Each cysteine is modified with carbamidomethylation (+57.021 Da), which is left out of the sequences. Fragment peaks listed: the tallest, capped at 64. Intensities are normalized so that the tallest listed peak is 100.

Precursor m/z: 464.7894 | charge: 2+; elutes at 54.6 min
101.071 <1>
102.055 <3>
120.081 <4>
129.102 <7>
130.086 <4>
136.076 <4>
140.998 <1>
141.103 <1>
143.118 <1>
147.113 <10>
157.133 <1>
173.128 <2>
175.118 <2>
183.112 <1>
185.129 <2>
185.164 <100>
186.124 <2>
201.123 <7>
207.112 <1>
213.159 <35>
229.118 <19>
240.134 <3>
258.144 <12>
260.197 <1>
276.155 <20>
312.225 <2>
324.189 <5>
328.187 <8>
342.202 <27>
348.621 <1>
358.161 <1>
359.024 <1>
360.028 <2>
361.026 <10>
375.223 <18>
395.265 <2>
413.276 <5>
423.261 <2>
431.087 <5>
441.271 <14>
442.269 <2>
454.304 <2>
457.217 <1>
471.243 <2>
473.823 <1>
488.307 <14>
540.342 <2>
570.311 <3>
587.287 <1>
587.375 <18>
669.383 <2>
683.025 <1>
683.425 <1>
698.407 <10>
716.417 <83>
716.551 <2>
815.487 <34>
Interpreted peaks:
147.113: y1+ +K
276.155: y2+ +E
375.223: y3+ +V
488.307: y4+ +L
587.375: y5+ +V
716.417: y6+ +E
815.487: y7+ +V
213.159: b2+ +IV
342.202: b3+ +E
441.271: b4+ +V
129.102: y1-H2O+
130.086: y1-NH3+
258.144: y2-H2O+
698.407: y6-H2O+
324.189: b3-H2O+
423.261: b4-H2O+
185.164: a2+
413.276: a4+
201.123: int. VE-CO
229.118: int. VE
328.187: int. VEV
102.055: imm. E
First choice: IVEVLVEK, 99%
PTMs: none
Chemical formula: C43H77N9O13
Theoretical neutral mass: 927.5641 Da
Bonds covered: 7 of 7
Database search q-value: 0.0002
Observed mass: 927.564 Da
Order not shown by the fragments: none

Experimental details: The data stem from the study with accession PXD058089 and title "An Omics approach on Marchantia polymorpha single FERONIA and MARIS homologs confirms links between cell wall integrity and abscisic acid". Sample source (organism): Marchantia polymorpha. The sample: run type: fraction series; material: thallus with rhizoids; pooled conditions: Tak-1, Tak-2, Mpfer-1, Mpmri-1; extract: strong cation exchange fractionation; fraction: SCX fraction 6. Digested with trypsin. Acquired on Q Exactive Plus with HCD.